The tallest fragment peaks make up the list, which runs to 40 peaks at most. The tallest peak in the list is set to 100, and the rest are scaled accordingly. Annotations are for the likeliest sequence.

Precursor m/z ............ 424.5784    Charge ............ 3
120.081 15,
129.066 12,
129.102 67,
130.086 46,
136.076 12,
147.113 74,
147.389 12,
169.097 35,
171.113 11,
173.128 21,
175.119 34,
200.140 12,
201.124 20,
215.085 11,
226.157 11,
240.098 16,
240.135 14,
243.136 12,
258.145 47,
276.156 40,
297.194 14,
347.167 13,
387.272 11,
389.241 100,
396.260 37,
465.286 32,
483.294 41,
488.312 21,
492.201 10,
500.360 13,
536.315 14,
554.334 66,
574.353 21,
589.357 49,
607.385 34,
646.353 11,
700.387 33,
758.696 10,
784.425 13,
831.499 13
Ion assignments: y3 = 389.241; y1 = 147.113; y1-H2O = 129.102; b6 = 554.334; y5 = 589.357; y2-H2O = 258.145; y1-NH3 = 130.086; b5 = 483.294; y2 = 276.156; b4 = 396.260; int(PA) = 169.097; y6-H2O = 700.387; b5-H2O = 465.286; int(TV-CO) = 173.128; y4 = 488.312; int(TV) = 201.124; b3 = 297.194; b6-H2O = 536.315; b8 = 784.425; int(LE) = 243.136; b2 = 226.157; int(AV) = 171.113
Assignment: KPAVSAETVLEK (confidence 99%)
Modifications: none
Formula: C56H98N14O19
Mass error: +0.1 ppm
Share of listed intensity explained: 74%
Backbone bonds with an ion: 10 of 11
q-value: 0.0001
Protein match: Leucine-rich PPR motif-containing protein, mitochondrial-like (LOC113501818, A0A7E5WDZ9)
Location: 79-90
Organism: Trichoplusia ni
Order not fixed by the main ion series: K1-P2

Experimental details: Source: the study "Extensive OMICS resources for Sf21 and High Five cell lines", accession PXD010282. The study's record names Spodoptera frugiperda and Trichoplusia ni. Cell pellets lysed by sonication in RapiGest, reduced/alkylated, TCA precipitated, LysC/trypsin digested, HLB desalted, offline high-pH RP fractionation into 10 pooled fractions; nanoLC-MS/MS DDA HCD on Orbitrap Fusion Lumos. Experimental condition: strain: High Five; material: cells; extract: tryptic peptides, high pH reversed-phase prefractionated; method: MaxQuant Andromeda peak list, HCD FTMS. Cleavage enzyme: trypsin. Fragment m/z values are singly charged equivalents where a charge could be assigned, and as recorded otherwise.